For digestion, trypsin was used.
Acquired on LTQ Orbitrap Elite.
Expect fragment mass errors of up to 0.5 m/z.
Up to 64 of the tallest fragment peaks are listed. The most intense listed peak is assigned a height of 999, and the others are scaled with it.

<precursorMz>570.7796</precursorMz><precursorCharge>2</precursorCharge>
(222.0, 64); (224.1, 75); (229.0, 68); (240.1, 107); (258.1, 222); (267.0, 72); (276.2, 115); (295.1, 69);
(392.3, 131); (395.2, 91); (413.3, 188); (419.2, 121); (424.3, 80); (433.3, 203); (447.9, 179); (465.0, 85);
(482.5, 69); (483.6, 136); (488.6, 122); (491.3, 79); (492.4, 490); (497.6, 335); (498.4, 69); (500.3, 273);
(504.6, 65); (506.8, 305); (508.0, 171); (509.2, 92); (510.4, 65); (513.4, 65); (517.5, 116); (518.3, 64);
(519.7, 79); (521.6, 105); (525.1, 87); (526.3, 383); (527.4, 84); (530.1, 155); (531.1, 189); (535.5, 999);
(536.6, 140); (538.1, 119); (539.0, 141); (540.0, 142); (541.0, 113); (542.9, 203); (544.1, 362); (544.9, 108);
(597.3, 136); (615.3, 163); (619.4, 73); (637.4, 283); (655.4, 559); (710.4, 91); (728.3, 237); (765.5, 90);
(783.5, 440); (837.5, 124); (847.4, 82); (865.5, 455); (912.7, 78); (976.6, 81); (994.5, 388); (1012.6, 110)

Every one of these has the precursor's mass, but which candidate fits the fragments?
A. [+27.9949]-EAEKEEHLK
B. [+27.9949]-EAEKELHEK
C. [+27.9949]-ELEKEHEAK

Select B ([+27.9949]-EAEKELHEK).

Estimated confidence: 90%
Ion assignments:
276.2,y2
413.3,y3
526.3,y4
655.4,y5
783.5,y6
392.3,y6(2+)
912.7,y7
492.4,y8(2+)
229.0,b2
615.3,b5
728.3,b6
865.5,b7
994.5,b8
395.2,y3-H2O
637.4,y5-H2O
597.3,b5-H2O
710.4,b6-H2O
847.4,b7-H2O
527.4,y4+i